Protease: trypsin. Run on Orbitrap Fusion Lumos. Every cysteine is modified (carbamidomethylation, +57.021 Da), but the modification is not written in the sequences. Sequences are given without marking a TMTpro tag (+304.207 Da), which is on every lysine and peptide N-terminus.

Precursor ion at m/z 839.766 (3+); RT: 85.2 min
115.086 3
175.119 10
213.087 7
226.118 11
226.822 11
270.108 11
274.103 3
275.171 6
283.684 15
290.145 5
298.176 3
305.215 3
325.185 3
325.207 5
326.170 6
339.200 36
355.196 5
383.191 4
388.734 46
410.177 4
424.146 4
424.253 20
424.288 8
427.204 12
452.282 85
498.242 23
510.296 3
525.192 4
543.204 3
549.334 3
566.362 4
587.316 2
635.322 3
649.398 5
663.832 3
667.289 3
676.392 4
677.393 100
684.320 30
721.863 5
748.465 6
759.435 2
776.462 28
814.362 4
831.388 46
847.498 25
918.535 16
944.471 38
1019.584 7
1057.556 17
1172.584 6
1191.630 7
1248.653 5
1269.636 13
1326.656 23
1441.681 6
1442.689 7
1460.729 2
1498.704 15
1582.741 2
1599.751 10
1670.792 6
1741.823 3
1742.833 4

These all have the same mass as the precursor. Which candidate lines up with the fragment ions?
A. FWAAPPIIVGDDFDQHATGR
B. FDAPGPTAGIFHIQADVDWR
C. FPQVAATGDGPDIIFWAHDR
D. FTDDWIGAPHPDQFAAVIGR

C
Matched b and y fragment ions: 3 for A, 2 for B, 28 for C and 2 for D.

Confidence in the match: high, 99%
Ion assignments:
y1	175.119
y2	290.145
y3	427.204
y4	498.242
y5	684.320
y6	831.388
y7	944.471
y8	1057.556
y9	1172.584
y10	1269.636
y10^2	635.322
y11	1326.656
y11^2	663.832
y12	1441.681
y13	1498.704
y14	1599.751
y15	1670.792
y16	1741.823
b1	452.282
b2	549.334
b3	677.393
b4	776.462
b5	847.498
b6	918.535
b7	1019.584
b9	1191.630
b10	1248.653
b12	1460.729
y3-NH3	410.177
y5-NH3	667.289
y6-NH3	814.362
b4-NH3	759.435
a1	424.288
a3	649.398
a4	748.465
internal PD	213.087
internal PQ	226.118
internal DGP	270.108
internal TGD	274.103
internal PQV	325.185
internal PDI	326.170
internal GPDI	383.191
whole tag	305.215
y12+i	1442.689
y16+i	1742.833